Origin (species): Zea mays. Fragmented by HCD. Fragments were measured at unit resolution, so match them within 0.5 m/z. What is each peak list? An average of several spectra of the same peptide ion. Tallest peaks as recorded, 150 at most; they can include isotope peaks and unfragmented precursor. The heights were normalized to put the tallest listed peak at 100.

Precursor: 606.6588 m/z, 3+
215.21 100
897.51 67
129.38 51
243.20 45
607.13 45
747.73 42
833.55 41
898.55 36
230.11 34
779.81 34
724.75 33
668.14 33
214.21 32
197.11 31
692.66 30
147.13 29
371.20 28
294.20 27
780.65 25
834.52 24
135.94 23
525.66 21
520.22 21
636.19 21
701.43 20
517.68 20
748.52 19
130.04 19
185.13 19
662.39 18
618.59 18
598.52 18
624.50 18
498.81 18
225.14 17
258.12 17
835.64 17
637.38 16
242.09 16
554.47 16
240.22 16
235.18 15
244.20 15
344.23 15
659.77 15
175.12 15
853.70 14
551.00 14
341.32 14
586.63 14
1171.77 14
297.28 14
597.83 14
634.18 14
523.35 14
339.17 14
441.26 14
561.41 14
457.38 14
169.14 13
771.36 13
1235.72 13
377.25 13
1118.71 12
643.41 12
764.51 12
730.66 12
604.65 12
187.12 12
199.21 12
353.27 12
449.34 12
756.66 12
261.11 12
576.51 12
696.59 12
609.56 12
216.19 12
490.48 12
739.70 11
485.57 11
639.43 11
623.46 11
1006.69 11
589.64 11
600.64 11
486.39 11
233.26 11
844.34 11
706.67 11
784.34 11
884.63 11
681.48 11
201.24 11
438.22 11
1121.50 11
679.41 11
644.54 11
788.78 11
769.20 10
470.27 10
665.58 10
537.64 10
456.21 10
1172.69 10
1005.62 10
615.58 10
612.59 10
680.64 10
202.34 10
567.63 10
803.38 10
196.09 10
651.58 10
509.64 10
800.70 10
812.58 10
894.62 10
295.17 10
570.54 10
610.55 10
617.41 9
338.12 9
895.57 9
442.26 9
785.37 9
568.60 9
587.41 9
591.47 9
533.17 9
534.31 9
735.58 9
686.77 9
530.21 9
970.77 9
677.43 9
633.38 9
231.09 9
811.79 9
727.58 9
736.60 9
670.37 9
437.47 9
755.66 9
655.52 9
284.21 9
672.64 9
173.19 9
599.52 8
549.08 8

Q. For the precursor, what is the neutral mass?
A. 1816.955 Da [(m/z − 1.00728) × 3].

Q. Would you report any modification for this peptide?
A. Yes - oxidation on M14.

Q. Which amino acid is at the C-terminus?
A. K, lysine.

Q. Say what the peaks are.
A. {"147.13": "y1+", "294.20": "y2+", "441.26": "y3+", "701.43": "y5+", "897.51": "y7+", "449.34": "y7++", "561.41": "y9++", "1235.72": "y10+", "618.59": "y10++", "668.14": "y11++", "724.75": "y12++", "243.20": "b2+", "371.20": "b3+", "225.14": "b2-H2O+", "679.41": "b6-H2O+", "215.21": "a2+", "898.55": "y7+ isotope"}

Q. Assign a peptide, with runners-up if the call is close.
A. LEQLVNSHPVFLFM(+15.99)K (confidence 99%)

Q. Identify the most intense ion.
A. Peak at m/z 215.21, assigned a2+: the first 2 residues (LE), charge 1+, minus CO.

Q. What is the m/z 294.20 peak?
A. Identity of m/z 294.20: y2+ - the last 2 residues (MK), charge 1+.